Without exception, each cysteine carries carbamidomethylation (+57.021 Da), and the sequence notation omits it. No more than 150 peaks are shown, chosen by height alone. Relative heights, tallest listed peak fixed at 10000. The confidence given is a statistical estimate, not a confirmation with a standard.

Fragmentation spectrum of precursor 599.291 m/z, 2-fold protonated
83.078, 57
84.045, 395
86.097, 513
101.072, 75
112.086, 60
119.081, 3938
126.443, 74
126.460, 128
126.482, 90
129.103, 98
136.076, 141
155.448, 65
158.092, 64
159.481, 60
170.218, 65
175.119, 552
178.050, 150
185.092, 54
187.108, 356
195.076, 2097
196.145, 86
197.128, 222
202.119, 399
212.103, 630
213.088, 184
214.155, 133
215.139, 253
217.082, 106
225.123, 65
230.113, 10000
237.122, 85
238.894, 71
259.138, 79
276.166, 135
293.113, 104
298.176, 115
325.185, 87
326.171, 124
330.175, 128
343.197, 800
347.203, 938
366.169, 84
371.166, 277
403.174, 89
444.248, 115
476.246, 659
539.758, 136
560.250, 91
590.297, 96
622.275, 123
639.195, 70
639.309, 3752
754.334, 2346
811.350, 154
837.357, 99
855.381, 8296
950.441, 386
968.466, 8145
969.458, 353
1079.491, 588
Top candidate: TQITDYEATR
Reliability: almost certain, 99%
Mods: none
Chemical formula: C50H80N14O20
Calculated monoisotopic mass: 1196.5673 Da
Explained intensity: 81%
Bond coverage: 8 of 9
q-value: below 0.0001
Taxon: Sordaria macrospora
Observed mass: 1196.567 Da
Stretches of unproven order: T1-Q2
Fragment ions:
immonium E-H2O: 84.045
immonium L/I: 86.097
immonium Q: 101.072
immonium R-NH3: 112.086
immonium Y: 136.076
y1-NH3: 158.092
y1: 175.119
internal-IT-H2O: 197.128
a2: 202.119
b2-H2O: 212.103
b2-NH3: 213.088
internal-IT: 215.139
internal-TD: 217.082
b2: 230.113
y2-NH3: 259.138
y2: 276.166
internal-YE: 293.113
b3-H2O: 325.185
b3-NH3: 326.171
y3-NH3: 330.175
b3: 343.197
y3: 347.203
b4: 444.248
y4: 476.246
y9-H2O^2: 539.758
y5: 639.309
y6: 754.334
y7: 855.381
y8: 968.466
y9-NH3: 1079.491

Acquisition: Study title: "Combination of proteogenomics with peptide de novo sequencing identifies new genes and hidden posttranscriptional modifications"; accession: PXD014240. This sample is of Sordaria macrospora origin. The sample: strain: R19027 (wild type); genotype: wild type; genome: PRJNA391581; material: mycelium; time: 7 days; medium: BMM liquid medium; method: trypsin digestion, pH 8. Digestion: trypsin.